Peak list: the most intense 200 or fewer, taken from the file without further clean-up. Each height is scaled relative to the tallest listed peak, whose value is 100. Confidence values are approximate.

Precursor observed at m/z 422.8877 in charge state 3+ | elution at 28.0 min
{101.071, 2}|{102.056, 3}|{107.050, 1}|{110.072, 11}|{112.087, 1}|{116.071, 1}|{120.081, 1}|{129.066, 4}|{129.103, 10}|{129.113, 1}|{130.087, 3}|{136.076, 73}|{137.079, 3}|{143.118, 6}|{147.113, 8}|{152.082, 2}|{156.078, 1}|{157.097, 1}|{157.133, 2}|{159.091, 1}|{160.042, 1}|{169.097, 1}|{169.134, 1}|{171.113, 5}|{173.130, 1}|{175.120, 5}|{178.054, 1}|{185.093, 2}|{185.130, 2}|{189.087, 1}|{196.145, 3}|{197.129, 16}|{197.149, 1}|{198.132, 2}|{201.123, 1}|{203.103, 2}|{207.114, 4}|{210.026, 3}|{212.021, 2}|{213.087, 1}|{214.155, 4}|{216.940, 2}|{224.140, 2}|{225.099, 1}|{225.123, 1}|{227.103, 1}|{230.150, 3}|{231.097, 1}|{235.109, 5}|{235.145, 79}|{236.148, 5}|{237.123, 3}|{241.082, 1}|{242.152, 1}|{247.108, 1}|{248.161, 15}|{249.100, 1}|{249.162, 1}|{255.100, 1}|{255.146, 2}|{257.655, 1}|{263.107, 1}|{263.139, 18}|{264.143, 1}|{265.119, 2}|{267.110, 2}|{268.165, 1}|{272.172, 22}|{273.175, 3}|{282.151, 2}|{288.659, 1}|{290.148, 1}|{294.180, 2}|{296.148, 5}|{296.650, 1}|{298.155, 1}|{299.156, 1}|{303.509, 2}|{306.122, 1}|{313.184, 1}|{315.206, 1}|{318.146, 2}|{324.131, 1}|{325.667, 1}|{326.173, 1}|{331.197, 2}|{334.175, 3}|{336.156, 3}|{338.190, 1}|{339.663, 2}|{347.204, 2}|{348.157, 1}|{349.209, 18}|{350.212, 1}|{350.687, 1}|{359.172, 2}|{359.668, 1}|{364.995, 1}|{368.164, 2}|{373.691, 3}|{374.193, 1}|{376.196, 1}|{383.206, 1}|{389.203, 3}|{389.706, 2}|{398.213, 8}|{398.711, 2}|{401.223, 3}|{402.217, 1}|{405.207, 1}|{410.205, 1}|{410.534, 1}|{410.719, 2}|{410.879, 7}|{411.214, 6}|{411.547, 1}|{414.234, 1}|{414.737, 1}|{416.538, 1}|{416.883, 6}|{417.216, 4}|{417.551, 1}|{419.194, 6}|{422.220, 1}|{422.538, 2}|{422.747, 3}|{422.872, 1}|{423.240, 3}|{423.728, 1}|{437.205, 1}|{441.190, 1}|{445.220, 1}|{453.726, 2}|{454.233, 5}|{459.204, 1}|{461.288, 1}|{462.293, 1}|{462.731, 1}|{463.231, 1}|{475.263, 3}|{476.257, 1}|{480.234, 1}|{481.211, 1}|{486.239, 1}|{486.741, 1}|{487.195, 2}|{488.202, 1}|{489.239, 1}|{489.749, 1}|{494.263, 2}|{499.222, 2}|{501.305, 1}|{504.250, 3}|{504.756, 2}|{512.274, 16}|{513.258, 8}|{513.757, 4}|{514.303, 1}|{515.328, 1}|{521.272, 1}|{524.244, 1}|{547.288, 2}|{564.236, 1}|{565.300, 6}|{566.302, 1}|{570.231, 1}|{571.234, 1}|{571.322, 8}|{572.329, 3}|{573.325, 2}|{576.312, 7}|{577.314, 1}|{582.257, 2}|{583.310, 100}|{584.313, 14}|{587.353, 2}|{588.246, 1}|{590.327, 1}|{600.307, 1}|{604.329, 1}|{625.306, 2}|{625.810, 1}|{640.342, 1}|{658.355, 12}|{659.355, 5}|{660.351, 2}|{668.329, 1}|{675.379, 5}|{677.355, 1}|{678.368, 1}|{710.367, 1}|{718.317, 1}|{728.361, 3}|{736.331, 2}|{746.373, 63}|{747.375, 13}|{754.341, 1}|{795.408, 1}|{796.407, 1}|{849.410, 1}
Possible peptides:
1) QITEHSGIEPR [very high]
PTMs: none; Chemical formula: C53H87N17O19; Precursor mass error: +3.8 ppm; Share of listed intensity explained: 19%; Cleavages seen: 9 of 10; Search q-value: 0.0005; Neutral mass: 1265.641 Da; Order taken from the database: Q1-I2
Peak annotations: 272.172 y2 | 658.355 y6 | 110.072 immonium H | 513.258 y9(2+) | 398.213 y7(2+) | 571.322 y5 | 416.883 parent-H2O(3+) | 659.355 y6 isotope | 454.233 b4-H2O | 296.148 b5-H2O(2+) | 175.120 y1 | 417.216 parent-H2O(3+) isotope | 513.757 y9(2+) isotope | 214.155 a2 | 102.056 immonium E | 401.223 y3 | 389.203 y7-H2O(2+) | 572.329 y5 isotope | 273.175 y2 isotope | 504.250 y9-H2O(2+) | 255.146 y2-NH3 | 101.071 a1 | 504.756 y9-H2O(2+) isotope | 736.331 b7-NH3 | 389.706 y7-H2O(2+) isotope | 224.140 b2-H2O | 453.726 y8-H2O(2+) | 339.663 b6-H2O(2+) | 795.408 y7 | 462.731 y8(2+) | 315.206 a3 | 225.123 b2-NH3 | 489.239 b9-H2O(2+) | 417.551 parent-H2O(3+) 2nd isotope | 326.173 b3-NH3 | 383.206 y3-H2O | 640.342 y6-H2O | 296.650 b5-H2O(2+) isotope | 463.231 y8(2+) isotope | 129.113 immonium R | 112.087 immonium R-NH3 | 514.303 y4 | 796.407 y7 isotope | 849.410 b8-NH3 | 257.655 y4(2+) | 242.152 b2

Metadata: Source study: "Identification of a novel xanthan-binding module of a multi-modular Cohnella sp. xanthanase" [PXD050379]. Sample species: Cohnella sp. Experimental condition: strain: 56 VKM B-36720; genome: JAZDQE000000000; material: culture supernatant (secretome); extract: in-gel tryptic digest. Proteins were proteolysed with trypsin. The peptide ions were fragmented by HCD; the mass spectrometer was Q Exactive HF.